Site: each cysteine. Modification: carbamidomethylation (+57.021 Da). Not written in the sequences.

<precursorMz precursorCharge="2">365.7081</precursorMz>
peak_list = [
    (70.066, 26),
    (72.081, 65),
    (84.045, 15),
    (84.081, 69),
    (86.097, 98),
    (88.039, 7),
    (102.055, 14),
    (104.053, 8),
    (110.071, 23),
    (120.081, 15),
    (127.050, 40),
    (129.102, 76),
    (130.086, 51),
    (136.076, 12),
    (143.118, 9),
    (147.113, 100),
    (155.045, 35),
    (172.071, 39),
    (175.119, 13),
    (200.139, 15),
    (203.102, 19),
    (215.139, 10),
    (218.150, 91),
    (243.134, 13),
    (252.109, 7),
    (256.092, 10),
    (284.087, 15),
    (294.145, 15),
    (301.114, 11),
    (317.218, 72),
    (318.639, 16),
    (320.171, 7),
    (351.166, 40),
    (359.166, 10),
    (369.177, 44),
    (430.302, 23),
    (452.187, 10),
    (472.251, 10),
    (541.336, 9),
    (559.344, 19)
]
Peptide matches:
1) GNEIVAK - very high
Modifications: none; Molecular formula: C31H55N9O11; Monoisotopic mass: 729.4021 Da; Error: -0.6 ppm; Intensity explained: 71%; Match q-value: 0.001; Protein match: TRPA1 (MEDL_34026, A0A8S3SII9); Taxon: Mytilus edulis; Order taken from the database: G1-N2
Peak identities: [(72.081, "immonium V"), (84.045, "immonium E-H2O"), (84.081, "immonium K-NH3"), (86.097, "immonium L/I"), (102.055, "immonium E"), (129.102, "y1-H2O+"), (130.086, "y1-NH3+"), (147.113, "y1+"), (155.045, "b2-NH3+"), (172.071, "b2+"), (200.139, "y2-H2O+"), (215.139, "int EI-CO"), (218.150, "y2+"), (243.134, "int EI"), (284.087, "b3-NH3+"), (301.114, "b3+"), (317.218, "y3+"), (430.302, "y4+"), (541.336, "y5-H2O+"), (559.344, "y5+")]

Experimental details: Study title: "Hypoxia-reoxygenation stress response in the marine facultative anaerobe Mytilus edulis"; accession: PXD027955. Material from Mytilus edulis was analysed. The sample: material: digestive gland mitochondria; extract: phosphoprotein enrichment; treatment: hypoxia-reoxygenation (10 min anoxia, 15 min reoxygenation). Digestion of the proteins employed trypsin. Source instrument: Q Exactive.